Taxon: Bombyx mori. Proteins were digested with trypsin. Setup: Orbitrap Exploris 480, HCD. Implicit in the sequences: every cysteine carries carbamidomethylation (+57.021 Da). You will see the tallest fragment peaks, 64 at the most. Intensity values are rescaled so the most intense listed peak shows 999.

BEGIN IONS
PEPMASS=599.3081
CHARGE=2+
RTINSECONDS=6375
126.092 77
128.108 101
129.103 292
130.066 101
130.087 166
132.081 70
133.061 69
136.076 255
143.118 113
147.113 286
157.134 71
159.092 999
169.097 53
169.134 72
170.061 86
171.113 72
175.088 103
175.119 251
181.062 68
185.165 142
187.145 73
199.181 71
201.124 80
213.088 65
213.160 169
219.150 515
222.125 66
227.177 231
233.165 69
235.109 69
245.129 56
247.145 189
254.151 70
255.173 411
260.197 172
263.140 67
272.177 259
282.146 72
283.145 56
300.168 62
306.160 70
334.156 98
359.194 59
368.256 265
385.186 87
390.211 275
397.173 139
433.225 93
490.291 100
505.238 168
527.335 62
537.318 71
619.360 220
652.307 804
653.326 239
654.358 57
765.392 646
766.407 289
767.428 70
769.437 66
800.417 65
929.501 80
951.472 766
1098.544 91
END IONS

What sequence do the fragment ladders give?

The precursor is at m/z 599.3081, its charge is 2+, and its neutral mass is 1196.602 Da.

y series, reading in from the C-terminus, initial value water plus a proton (19.018):
y1 175.119: +156.101 = R
y3 390.211: +215.092 = a gap consistent with N + T, or Q + S
y4 505.238: +115.027 = D
y5 652.307: +147.069 = F
y6 765.392: +113.085 = L/I
y7 951.472: +186.080 = W
y8 1098.544: +147.072 = F
What remains between the final y ion and the whole peptide (MH+)? 99.06 = V

From a start of one proton (1.007), the b ions read from the N-terminal end:
b2 247.145: +246.138 = a gap consistent with F + V
b3 433.225: +186.080 = W

Putting the steps together: VFWLFD<215.092>R. This is not a full sequence. Leu and Ile weigh the same, so both are written L.

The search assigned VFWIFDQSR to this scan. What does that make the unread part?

QS accounts for the 215.092 gap (calc. 215.091).
Its calculated mass is 1196.598 Da, and the precursor gives 1196.602.

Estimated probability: 99%
Interpreted peaks: {"imm(W)": 159.09, "y5": 652.31, "y7": 951.47, "y6": 765.39, "a2": 219.15, "y3": 390.21, "y1": 175.12, "b2": 247.15, "y4": 505.24, "FW internal": 334.16, "b3": 433.23, "y8": 1098.54, "FW-CO internal": 306.16, "y2-NH3": 245.13}